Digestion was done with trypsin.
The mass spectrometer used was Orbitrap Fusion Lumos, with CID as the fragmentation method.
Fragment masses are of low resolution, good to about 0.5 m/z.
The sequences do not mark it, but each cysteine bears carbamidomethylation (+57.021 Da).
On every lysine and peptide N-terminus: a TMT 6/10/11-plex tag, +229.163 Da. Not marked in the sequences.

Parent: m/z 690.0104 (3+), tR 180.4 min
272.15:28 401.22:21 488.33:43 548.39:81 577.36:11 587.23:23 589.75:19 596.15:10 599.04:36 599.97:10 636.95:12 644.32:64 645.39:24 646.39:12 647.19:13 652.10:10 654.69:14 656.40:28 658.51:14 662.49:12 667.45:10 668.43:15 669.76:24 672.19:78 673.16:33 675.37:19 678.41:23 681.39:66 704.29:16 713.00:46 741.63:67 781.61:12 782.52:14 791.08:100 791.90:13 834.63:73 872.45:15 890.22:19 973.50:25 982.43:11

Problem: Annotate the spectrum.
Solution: y2 +PR 272.15 | y3 +E 401.22 | y4 +S 488.33 | y5 +V 587.23 | y6 +G 644.32 | y8 +DI 872.45 | y9 +T 973.50 | b3 +DYC 668.43 | b6 +LSN 982.43 | b7++ +L 548.39 | b8++ +T 599.04 | b9++ +D 656.40 | b10++ +I 713.00 | b11++ +G 741.63 | b12++ +V 791.08 | b13++ +S 834.63 | b8-H2O++ 589.75 | y6 isotope 645.39

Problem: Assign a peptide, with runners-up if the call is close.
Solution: DYCLSNLTDIGVSEPR (prob. 99%)